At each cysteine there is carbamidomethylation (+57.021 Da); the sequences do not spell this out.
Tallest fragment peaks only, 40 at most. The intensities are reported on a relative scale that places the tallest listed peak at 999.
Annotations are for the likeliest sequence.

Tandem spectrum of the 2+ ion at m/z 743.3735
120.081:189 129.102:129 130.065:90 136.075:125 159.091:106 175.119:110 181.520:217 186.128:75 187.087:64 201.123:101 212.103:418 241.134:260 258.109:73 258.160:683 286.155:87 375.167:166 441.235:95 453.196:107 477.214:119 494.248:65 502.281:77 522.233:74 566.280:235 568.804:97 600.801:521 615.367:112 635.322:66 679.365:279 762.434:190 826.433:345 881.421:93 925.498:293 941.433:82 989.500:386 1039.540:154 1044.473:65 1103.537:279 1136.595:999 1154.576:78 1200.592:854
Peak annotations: y1 175.12, y3 453.20, y4 566.28, y5 679.37, y6 826.43, y7 989.50, y8 1103.54, y9 1200.59, y9^2 600.80, b2 286.16, y4-CH4SO 502.28, y5-CH4SO 615.37, y6-CH4SO 762.43, y7-CH4SO 925.50, y8-CH4SO 1039.54, y9-CH4SO 1136.60, y9-CH4SO^2 568.80, a2 258.16, int PN 212.10, int PNY 375.17, int PNYF 522.23, int PNYFL 635.32, immonium F 120.08, immonium Y 136.08, immonium W 159.09
Proposed peptide: WVPNYFLLMM[Oxidation]R
Assignment confidence: 0.50
Runners-up: WVPNYFLLM[Oxidation]MR (prob. 0.50)
The site of the modification is ambiguous.
Protein match: Serine/threonine-protein kinase ROP18 (ROP18, Q2PAY2); Neutral mass: 1484.732 Da

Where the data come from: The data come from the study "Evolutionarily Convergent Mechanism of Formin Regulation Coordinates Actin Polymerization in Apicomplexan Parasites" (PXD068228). Organism of origin: Toxoplasma gondii ME49. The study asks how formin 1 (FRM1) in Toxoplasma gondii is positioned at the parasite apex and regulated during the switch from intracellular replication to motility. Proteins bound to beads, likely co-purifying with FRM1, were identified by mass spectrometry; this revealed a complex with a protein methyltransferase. Sample conditions: strain: ME49; extract: in-gel tryptic digest. Proteolytic enzyme: trypsin. Data were collected on Orbitrap Eclipse.